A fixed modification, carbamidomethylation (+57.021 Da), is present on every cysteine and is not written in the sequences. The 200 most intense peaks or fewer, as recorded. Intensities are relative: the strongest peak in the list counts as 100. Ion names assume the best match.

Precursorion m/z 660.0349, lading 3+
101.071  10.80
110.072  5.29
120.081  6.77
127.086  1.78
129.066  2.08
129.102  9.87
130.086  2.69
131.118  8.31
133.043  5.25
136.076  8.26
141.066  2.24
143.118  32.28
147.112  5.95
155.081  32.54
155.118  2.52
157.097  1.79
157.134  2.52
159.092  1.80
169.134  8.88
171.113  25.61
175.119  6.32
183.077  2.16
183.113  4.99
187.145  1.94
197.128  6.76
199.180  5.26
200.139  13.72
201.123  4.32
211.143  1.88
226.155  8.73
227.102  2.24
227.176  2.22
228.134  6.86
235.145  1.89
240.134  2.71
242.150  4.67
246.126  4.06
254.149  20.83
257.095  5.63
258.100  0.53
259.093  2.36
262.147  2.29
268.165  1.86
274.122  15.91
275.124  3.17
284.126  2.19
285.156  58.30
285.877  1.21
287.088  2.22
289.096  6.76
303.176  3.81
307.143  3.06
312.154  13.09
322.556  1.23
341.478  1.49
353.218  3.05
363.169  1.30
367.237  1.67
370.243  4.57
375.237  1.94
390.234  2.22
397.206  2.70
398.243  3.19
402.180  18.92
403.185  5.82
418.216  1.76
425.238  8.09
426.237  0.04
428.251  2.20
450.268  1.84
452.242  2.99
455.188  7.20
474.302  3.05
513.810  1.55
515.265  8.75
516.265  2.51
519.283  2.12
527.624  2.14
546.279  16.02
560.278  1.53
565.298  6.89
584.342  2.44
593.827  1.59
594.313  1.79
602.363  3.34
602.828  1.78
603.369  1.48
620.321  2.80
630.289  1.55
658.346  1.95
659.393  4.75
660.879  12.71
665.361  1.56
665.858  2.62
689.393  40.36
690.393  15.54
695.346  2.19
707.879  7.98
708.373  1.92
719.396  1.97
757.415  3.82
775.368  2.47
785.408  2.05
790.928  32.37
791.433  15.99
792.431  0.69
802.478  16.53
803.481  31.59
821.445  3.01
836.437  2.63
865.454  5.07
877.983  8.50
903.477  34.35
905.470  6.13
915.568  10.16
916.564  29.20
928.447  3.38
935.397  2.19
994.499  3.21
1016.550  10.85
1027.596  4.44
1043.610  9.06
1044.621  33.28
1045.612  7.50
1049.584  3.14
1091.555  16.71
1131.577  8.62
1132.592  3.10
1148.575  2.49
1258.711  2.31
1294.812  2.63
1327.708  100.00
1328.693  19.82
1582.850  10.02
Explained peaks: 129.10: y1-H2O; 130.09: y1-NH3; 143.12: a2; 147.11: y1; 171.11: b2; 254.15: PGV internal; 268.17: LPG internal; 285.16: b3; 312.15: PVD internal; 353.22: GVPV internal; 370.24: a4; 390.23: y3; 398.24: b4; 425.24: PVDL internal; 426.24: PVDL internal iso1; 450.27: PGVPV internal; 452.24: y8++; 565.30: PGVPVD internal; 620.32: y5; 719.40: y6; 790.93: y15++; 791.43: y15++ iso1; 903.48: y8; 1131.58: y10; 1327.71: y12
Matches:
* GINLPGVPVDLPSVTEKDK - 0.99
Chemical formula: C88H148N22O29 | Monoisotopic mass: 1977.0783 Da | Precursor mass error: +2.3 ppm | Matched intensity: 37% | Bond coverage: 10 of 18
Probable second peptide in the scan: ICQLISQVLSR, 2+, precursor 658.87. Ions: 175.12: y1; 274.12: b2; 375.24: y3; 402.18: b3; 474.30: y4; 515.27: b4; 602.36: y5; 689.39: y6; 802.48: y7

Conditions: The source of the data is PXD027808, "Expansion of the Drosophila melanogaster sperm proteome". Species of origin: Drosophila melanogaster. Sample details: strain: w1118; material: sperm from seminal vesicles; time: 7 days old; medium: cornmeal medium. enzyme=trypsin. Which instrument? Q Exactive.